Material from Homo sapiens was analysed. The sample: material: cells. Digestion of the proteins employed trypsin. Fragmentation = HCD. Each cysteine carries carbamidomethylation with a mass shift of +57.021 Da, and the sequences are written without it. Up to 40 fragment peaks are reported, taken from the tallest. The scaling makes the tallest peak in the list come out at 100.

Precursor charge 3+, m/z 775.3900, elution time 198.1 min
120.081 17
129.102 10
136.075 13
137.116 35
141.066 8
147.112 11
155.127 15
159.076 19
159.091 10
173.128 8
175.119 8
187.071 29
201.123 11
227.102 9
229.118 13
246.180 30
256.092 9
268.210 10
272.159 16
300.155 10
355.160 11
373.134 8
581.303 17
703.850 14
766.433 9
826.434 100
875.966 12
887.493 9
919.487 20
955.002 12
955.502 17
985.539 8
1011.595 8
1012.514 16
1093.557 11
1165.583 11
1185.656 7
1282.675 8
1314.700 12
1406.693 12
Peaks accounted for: 147.112 [y1] | 246.180 [y2] | 1011.595 [y9] | 826.434 [y15 2+] | 875.966 [y16 2+] | 919.487 [y17 2+] | 955.002 [y18 2+] | 1012.514 [y19 2+] | 187.071 [b2] | 300.155 [b3] | 129.102 [y1-H2O] | 159.076 [a2] | 272.159 [a3] | 201.123 [internal-ID-CO] | 227.102 [internal-PE] | 229.118 [internal-ID] | 955.502 [y18 2+ isotope]
Interpretation: GEIDASVPELEGDLRGPQVDVK via the M+1 peak (confidence 90%)
Mods: none; Formula: C99H163N27O37; Calculated mass: 2322.1703 Da; Matched intensity: 56%; From protein: Neuroblast differentiation-associated protein AHNAK (AHNAK, Q09666); Protein positions: 1797-1818; Taxon: Homo sapiens; Observed mass: 2323.148 Da (M+1 peak)